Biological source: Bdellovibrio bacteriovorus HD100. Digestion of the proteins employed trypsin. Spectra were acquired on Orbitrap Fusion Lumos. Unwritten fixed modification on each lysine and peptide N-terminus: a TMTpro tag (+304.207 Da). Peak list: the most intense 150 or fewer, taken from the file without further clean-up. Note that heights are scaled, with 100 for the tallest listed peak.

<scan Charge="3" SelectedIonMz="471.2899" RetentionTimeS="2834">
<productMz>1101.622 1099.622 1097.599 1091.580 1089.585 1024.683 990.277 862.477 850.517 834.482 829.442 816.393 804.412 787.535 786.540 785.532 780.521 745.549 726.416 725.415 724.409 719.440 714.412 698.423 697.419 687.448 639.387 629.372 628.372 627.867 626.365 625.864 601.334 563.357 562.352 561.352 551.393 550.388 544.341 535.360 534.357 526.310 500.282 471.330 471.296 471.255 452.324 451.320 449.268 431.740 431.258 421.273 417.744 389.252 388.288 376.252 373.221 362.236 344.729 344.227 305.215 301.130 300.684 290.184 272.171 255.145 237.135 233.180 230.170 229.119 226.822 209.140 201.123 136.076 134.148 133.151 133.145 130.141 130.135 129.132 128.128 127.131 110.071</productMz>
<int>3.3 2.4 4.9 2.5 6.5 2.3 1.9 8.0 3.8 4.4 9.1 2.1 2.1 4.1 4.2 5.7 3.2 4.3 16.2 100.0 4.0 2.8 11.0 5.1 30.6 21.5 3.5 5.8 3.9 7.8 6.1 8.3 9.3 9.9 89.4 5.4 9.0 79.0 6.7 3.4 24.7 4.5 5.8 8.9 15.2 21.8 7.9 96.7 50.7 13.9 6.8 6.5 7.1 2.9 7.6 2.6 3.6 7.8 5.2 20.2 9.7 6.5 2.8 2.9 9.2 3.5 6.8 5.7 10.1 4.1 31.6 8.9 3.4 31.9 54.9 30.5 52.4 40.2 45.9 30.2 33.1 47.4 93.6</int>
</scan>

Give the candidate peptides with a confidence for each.
GSLYHVK, 99%

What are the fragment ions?
110.071: H immonium
127.131: reporter ion
128.128: reporter ion
129.132: reporter ion
130.135: reporter ion
130.141: reporter ion
133.145: reporter ion
133.151: reporter ion
134.148: reporter ion
136.076: Y immonium
201.123: int. SL
209.140: int. HV-CO
237.135: int. HV
301.130: int. YH
305.215: intact tag
344.227: y3++
344.729: y3++ 13C
362.236: b1
421.273: a2
431.258: b2-H2O
431.740: b5++
449.268: b2
451.320: y1
452.324: y1 13C
534.357: a3
535.360: a3 13C
544.341: b3-H2O
550.388: y2
551.393: y2 13C
562.352: b3
563.357: b3 13C
687.448: y3
697.419: a4
698.423: a4 13C
725.415: b4
726.416: b4 13C
834.482: a5
850.517: y4
862.477: b5

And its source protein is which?
Valine--tRNA ligase (valS, Q6MQK8), residues 200 to 206.